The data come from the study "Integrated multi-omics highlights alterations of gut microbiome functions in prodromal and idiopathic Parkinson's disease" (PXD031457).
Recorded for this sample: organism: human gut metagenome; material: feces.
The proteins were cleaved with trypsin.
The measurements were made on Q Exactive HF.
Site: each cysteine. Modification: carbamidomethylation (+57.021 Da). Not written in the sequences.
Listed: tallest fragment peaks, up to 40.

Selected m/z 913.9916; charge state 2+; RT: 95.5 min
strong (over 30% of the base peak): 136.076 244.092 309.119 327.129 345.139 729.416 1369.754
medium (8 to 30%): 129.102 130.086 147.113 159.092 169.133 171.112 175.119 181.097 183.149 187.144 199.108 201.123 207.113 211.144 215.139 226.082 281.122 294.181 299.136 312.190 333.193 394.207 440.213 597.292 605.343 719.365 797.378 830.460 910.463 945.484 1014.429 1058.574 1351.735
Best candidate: ENTIPTIIDTPEALTAK, 0.99
Theoretical neutral mass: 1825.9673 Da
Error: +0.7 ppm
Cleavages seen: 8 of 16
Identified fragments: 129.10: y1-H2O, 130.09: y1-NH3, 147.11: y1, 171.11: int PT-CO, 181.10: int PT-H2O, 183.15: int IP-CO, 187.14: int TI-CO, 199.11: int PT, 201.12: y2-NH3, 211.14: int IP, 215.14: int TI, 226.08: b2-H2O, 244.09: b2, 294.18: int TIP-H2O, 312.19: int TIP, 327.13: b3-H2O, 345.14: b3, 440.21: b4-H2O, 729.42: y7, 830.46: y8, 945.48: y9, 1058.57: y10, 1351.74: y13-H2O, 1369.75: y13